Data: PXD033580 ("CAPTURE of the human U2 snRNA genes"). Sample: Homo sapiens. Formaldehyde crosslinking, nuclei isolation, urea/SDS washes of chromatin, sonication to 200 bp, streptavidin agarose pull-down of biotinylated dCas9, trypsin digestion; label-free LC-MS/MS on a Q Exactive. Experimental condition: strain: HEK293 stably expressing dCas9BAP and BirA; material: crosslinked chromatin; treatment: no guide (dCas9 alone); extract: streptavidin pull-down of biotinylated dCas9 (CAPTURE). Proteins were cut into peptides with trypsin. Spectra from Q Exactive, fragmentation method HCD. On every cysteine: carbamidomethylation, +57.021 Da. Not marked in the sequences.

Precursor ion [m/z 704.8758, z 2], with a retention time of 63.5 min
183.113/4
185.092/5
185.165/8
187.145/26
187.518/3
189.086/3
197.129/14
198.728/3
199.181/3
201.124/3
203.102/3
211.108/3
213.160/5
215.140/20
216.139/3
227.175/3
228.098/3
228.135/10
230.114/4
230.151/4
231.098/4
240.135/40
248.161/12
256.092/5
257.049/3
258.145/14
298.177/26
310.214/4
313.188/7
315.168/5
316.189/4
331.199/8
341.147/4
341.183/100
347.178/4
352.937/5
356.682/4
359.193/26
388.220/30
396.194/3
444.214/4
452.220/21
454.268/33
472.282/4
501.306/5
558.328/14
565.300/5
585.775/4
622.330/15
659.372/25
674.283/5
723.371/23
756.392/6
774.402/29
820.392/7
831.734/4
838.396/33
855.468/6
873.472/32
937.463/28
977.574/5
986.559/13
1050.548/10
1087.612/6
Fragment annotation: 185.165 -> IV-CO internal | 187.145 -> LT-CO internal | 197.129 -> LT-H2O internal | 213.160 -> IV internal | 215.140 -> LT internal | 228.135 -> GIG internal | 230.151 -> a(2) | 240.135 -> b(2)-H2O | 248.161 -> y(2) | 258.145 -> b(2) | 331.199 -> a(3) | 341.183 -> b(3)-H2O | 359.193 -> b(3) | 388.220 -> y(4)-CH4SO | 452.220 -> y(4) | 454.268 -> b(4)-H2O | 472.282 -> b(4) | 501.306 -> y(5)-CH4SO | 558.328 -> y(6)-CH4SO | 565.300 -> y(5) | 622.330 -> y(6) | 659.372 -> y(7)-CH4SO | 723.371 -> y(7) | 774.402 -> y(8)-CH4SO | 820.392 -> y(8)-H2O | 838.396 -> y(8) | 873.472 -> y(9)-CH4SO | 937.463 -> y(9) | 986.559 -> y(10)-CH4SO | 1050.548 -> y(10)
Likeliest peptide: (+43.01)-TLTIVDTGIGM(+15.99)TK (possible, 45%); or (+43.01)-TLTLVDTGIGM(+15.99)TK (possible, 45%)
The I/L forms fit the peaks equally well.
Precursor neutral mass: 1407.737 Da